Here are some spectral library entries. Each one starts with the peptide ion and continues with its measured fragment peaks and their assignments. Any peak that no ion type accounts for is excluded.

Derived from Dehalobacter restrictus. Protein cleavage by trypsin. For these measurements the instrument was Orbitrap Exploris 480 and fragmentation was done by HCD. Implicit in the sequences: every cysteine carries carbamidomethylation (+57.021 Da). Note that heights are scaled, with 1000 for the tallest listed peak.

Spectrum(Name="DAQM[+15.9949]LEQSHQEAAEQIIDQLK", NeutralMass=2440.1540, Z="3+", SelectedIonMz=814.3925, mz_values=[110.07,129.10,130.09,147.11,159.08,187.07,260.20,315.13,357.18,371.23,388.26,462.17,470.26,482.20,503.28,616.37,729.45,761.90,805.42,857.51,860.93,924.95,933.96,934.47,986.55,990.50,1032.02,1057.59,1064.03,1119.54,1128.63,1257.67,1368.71], intensity_values=[549,393,191,337,767,1000,263,582,168,167,318,433,138,231,549,564,415,217,173,243,132,202,124,255,307,393,303,275,189,121,277,207,120], ann=["immonium H","y1-H2O","y1-NH3","y1","a2","b2","y2","b3","internal IDQ","y3-NH3","y3","b4","internal QIID","internal EQSH","y4","y5","y6","y13++","y14++","y7","y15-NH3++","y16-H2O++","y16++","y16++ iso1","y8","y17++","y18-CH4SO++","y9","y18++","y19-NH3++","y10","y11","y12-NH3"])
Assignment confidence: 0.99

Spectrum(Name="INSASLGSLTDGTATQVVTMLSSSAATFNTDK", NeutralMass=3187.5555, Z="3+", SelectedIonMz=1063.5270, mz_values=[129.10,130.09,147.11,183.11,201.12,205.10,228.13,230.11,233.10,262.14,297.16,315.17,329.18,363.19,368.19,386.20,455.23,456.21,459.22,460.21,473.24,477.23,568.31,569.30,586.32,624.30,626.32,643.34,712.36,713.35,725.35,730.37,796.38,825.45,843.46,867.42,944.50,954.45,1023.48,1041.49,1059.53,1110.51,1128.52,1199.59,1200.59,1217.60,1241.60,1270.63,1271.63,1288.64,1371.69,1389.69,1473.70,1499.73,1572.76], intensity_values=[78,61,96,57,71,93,181,182,89,133,88,111,61,131,120,101,189,55,67,101,153,366,123,62,197,378,71,56,109,80,503,123,561,133,144,407,64,371,57,589,101,85,1000,74,83,62,452,56,59,65,78,100,300,78,130], ann=["y1-H2O","y1-NH3","y1","internal SL-H2O","internal SL","internal TM-CO","b2","y4-H2O++","internal TM","y2","b3-H2O","b3","internal TQV","y3","b4-H2O","b4","b5-H2O","b5-NH3","y4-H2O","y4-NH3","b5","y4","b6-H2O","b6-NH3","b6","y5","b7-NH3","b7","b8-H2O","b8-NH3","y6","b8","y7","b9-H2O","b9","y8","b10","y9","y10-H2O","y10","b11","y11-H2O","y11","b13-H2O","b13-H2O iso1","b13","y12","b14-H2O","b14-H2O iso1","b14","b15-H2O","b15","y14","b16-H2O","y15"])
Assignment confidence: 0.99

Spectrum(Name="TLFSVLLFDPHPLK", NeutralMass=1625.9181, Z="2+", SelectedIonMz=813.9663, mz_values=[110.07,120.08,129.10,130.09,147.11,169.10,183.15,185.16,187.11,187.14,197.13,199.18,207.11,207.12,211.14,213.16,215.14,217.10,227.18,233.17,235.11,235.12,260.20,261.16,300.19,316.17,334.18,339.24,344.20,350.15,357.25,362.21,413.28,431.23,445.25,447.26,449.24,476.30,494.31,497.21,520.32,530.30,548.31,591.36,643.38,661.39,706.39,756.47,853.46,966.54,1079.62,1178.69,1265.72,1412.79], intensity_values=[48,290,73,44,97,23,47,25,30,596,28,30,26,38,55,29,472,28,31,31,52,137,34,38,46,139,58,39,21,26,573,90,20,194,54,34,63,45,52,49,31,118,38,1000,52,30,63,30,206,276,369,93,168,95], ann=["immonium H","immonium F","y1-H2O","y1-NH3","y1","internal SV-H2O","internal PL-CO","internal VL-CO","internal SV","a2","b2-H2O","internal LL-CO","internal FS-CO","internal PH-CO","internal PL","internal VL","b2","internal FS-H2O","internal LL","internal LF-CO","internal FS","internal PH","y2","internal LF","internal SVL","internal FSV-H2O","internal FSV","y3-H2O","b3-H2O","internal DPH","y3","b3","internal SVLL","b4-H2O","internal PHPL","internal LFSV","b4","y4-H2O","y4","internal FDPH","a5","b5-H2O","b5","y5","b6-H2O","b6","y6","b7-H2O","y7","y8","y9","y10","y11","y12"])
Assignment confidence: 0.99

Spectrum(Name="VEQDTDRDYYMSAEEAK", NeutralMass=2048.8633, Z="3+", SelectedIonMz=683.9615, mz_values=[129.10,130.09,136.08,147.11,159.08,173.09,200.14,201.09,201.12,218.15,229.12,240.10,241.08,244.09,258.11,259.09,288.12,329.18,330.13,347.19,357.18,417.16,458.22,476.24,480.21,488.21,547.27,616.29,634.30,681.80,739.31,765.34,789.84,838.34,847.36,902.38,902.87,911.38,928.41,959.40,966.90,975.90,1091.47,1094.47,1122.47,1257.53,1285.53], intensity_values=[353,167,693,365,83,29,80,81,1000,510,468,78,31,43,35,96,83,172,71,201,45,75,48,146,31,36,173,31,546,101,52,390,251,33,403,127,298,519,162,134,124,367,34,42,154,34,94], ann=["y1-H2O","y1-NH3","immonium Y","y1","internal SA","internal AE-CO","y2-H2O","internal AE","a2","y2","b2","internal EQ-H2O","internal EE-H2O","internal QD","internal EQ","internal EE","internal SAE","a3","internal AEE","y3","b3","internal SAEE","y4-H2O","y4","b8++","internal DTDR","y5","y6-H2O","y6","y11++","y12++","y7","y13++","y14-H2O++","y14++","y15-H2O++","y15-NH3++","y15++","y8","b8","y16-H2O++","y16++","y9","a9","b9","a10","b10"])
Assignment confidence: 0.99

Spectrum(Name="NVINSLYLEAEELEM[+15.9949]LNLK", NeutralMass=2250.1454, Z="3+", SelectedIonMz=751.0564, mz_values=[129.10,130.09,136.08,147.11,173.09,185.17,186.12,200.14,201.09,201.12,202.08,213.16,214.12,215.14,225.12,228.13,241.08,243.13,249.16,259.08,259.09,260.20,277.08,277.16,297.16,314.17,315.17,327.20,330.13,357.21,374.24,390.17,478.23,487.32,488.25,510.27,528.28,570.36,623.35,634.36,641.36,699.40,763.40,787.40,804.42,812.49,876.48,900.49,917.51,941.53,1005.53,1070.57,1134.58,1141.61,1205.61,1334.65,1447.73,1448.74], intensity_values=[237,140,383,228,114,70,1000,76,232,83,64,68,527,153,69,139,81,218,75,69,79,115,62,98,151,69,203,120,63,81,304,52,56,172,66,74,146,53,54,247,55,146,284,181,141,176,245,50,61,133,189,101,110,95,164,113,55,71], ann=["y1-H2O","y1-NH3","immonium Y","y1","internal EA-CO","internal VI-CO","a2","internal IN-CO","internal EA","internal SL","internal NS","internal VI","b2","internal LE-CO","internal LE-H2O","internal IN","internal EE-H2O","internal LE","internal LY-CO","internal EM[+15.9949]-H2O","internal EE","y2","internal EM[+15.9949]","internal LY","internal INS-H2O","internal LEA","internal INS","b3","internal EAE","y3-NH3","y3","internal LEM[+15.9949]","internal NSLY","y4","internal M[+15.9949]LNL","b5-H2O","b5","y5-CH4SO","b6-H2O","y5","b6","y6-CH4SO","y6","b7-NH3","b7","y7-CH4SO","y7","b8-NH3","b8","y8-CH4SO","y8","y9-CH4SO","y9","y10-CH4SO","y10","y11","y12","y12 iso1"])
Assignment confidence: 0.99

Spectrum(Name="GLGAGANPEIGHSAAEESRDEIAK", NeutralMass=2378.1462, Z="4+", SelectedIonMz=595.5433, mz_values=[110.07,129.07,129.10,130.09,143.12,147.11,171.11,186.09,195.09,199.11,200.10,212.10,218.15,227.10,228.13,243.11,257.12,271.18,299.17,314.15,331.23,340.19,341.15,353.16,409.72,460.28,474.24,523.26,534.27,538.27,591.04,591.29,609.80,613.63,621.30,651.65,653.32,694.33,721.85,741.35,750.36,797.89,798.38,806.90,818.44,862.42,862.92,871.42,910.94,919.95,947.48,968.46,976.97,1041.00,1076.52,1147.56,1218.59,1305.63,1442.69,1499.71], intensity_values=[42,137,75,68,1000,104,315,164,37,38,17,54,91,125,230,87,51,61,24,21,31,30,35,31,59,34,17,34,39,29,20,24,18,343,18,58,74,21,96,33,281,27,27,234,34,27,37,80,75,626,24,40,87,33,30,50,51,91,16,35], ann=["immonium H","internal GA","y1-H2O","y1-NH3","a2","y1","b2","internal AN","internal GH","internal PE-CO","internal AGA","internal NP","y2","internal PE","b3","internal GAN","internal GAGA","a4","b4","internal AGAN","y3","internal PEI","internal NPE","internal GHSA","y7++","y4","y8++","b7-H2O","internal PEIGH","y15+++","prec-H2O++++","prec-NH3++++","y11++","y17+++","b8-NH3","y18+++","y12++","y20+++","y13++","y14-H2O++","y14++","y15-H2O++","y15-NH3++","y15++","y7","y16-H2O++","y16-H2O++ iso1","y16++","y17-H2O++","y17++","y8","y18-NH3++","y18++","y20++","y9","y10","y11","y12","y13","y14"])
Assignment confidence: 0.99